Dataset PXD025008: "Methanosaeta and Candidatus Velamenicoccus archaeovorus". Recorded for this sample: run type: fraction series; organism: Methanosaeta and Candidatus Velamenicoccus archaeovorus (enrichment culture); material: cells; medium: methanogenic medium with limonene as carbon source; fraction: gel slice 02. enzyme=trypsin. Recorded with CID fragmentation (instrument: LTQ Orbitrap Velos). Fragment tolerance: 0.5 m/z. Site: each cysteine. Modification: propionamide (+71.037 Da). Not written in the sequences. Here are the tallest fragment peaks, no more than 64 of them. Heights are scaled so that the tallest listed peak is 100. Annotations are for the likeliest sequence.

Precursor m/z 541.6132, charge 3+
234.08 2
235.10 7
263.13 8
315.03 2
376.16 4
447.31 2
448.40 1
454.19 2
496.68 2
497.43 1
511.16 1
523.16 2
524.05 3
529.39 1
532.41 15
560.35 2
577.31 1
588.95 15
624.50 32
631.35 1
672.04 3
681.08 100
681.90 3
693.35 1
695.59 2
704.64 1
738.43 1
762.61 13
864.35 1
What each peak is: y(13)²⁺ 681.08, y(12)²⁺ 624.50, y(10)²⁺ 532.41, y(11)²⁺ 588.95, y(14)²⁺ 762.61, b(2) 263.13, a(2) 235.10, b(3) 376.16, y(13)-H2O²⁺ 672.04, b(13)²⁺ 695.59, b(4) 447.31, y(8) 864.35
Top candidate: VYLALAKDGDEVDSK
Conf.: near certain
Modified residues: none
Intensity explained: 88%
Backbone bonds with an ion: 7 of 14
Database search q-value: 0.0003
Precursor neutral mass: 1621.818 Da
Order taken from the database: A6-K7, D8-D13, S14-K15